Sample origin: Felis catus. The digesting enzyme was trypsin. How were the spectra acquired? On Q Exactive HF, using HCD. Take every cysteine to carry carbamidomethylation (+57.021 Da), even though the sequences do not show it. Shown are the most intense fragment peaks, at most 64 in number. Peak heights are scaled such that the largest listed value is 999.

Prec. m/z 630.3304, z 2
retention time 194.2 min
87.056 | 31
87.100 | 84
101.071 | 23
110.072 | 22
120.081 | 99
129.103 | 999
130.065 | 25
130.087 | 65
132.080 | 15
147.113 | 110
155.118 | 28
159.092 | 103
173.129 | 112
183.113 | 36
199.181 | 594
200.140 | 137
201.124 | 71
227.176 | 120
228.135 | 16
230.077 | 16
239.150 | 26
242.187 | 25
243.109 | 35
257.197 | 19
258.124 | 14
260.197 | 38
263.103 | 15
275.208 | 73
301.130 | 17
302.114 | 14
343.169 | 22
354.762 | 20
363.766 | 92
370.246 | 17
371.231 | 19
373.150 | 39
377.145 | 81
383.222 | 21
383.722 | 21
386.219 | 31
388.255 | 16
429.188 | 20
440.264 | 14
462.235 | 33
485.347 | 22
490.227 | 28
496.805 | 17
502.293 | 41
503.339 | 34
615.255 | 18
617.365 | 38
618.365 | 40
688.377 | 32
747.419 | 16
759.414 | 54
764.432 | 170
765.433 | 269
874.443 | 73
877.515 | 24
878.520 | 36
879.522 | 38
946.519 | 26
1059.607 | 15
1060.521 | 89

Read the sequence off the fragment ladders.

The neutral mass of the precursor (m/z 630.3304, 2+) is 1258.646 Da.

The y series goes from the C-terminus, and its starting value is water plus a proton (19.018):
y1 147.113: +128.095 = K
y2 260.197: +113.084 = L/I
y3 388.255: +128.058 = Q
y4 502.293: +114.038 = N
y5 688.377: +186.084 = W
y6 759.414: +71.037 = A
y7 874.443: +115.029 = D
y8 1060.521: +186.078 = W
Interval from the last y ion to the full peptide (MH+): 199.13 = tentatively A + K, order unknown

b ladder, starting at 1.007 for a proton, read from the N-terminus:
b2 200.140: +199.133 = tentatively A + K, order unknown
b3 386.219: +186.079 = W

That gives (199.133 Da)WDAWNQLK; these steps do not settle the rest. Mass does not tell L from I, so L stands for either.

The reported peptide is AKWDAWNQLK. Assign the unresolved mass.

AK weighs 199.132, for the gap of 199.133.
Whole peptide: calculated 1258.646 Da, measured 1258.646.

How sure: very strong, 99%
Peak labels: N immonium = 87.056, Q immonium = 101.071, y1-H2O = 129.103, y1-NH3 = 130.087, y1 = 147.113, W immonium = 159.092, b2-NH3 = 183.113, b2 = 200.140, y2-H2O = 242.187, y2 = 260.197, y3-H2O = 370.246, y3-NH3 = 371.231, b3 = 386.219, y3 = 388.255, y4 = 502.293, y5 = 688.377, y6 = 759.414, y7 = 874.443, y8 = 1060.521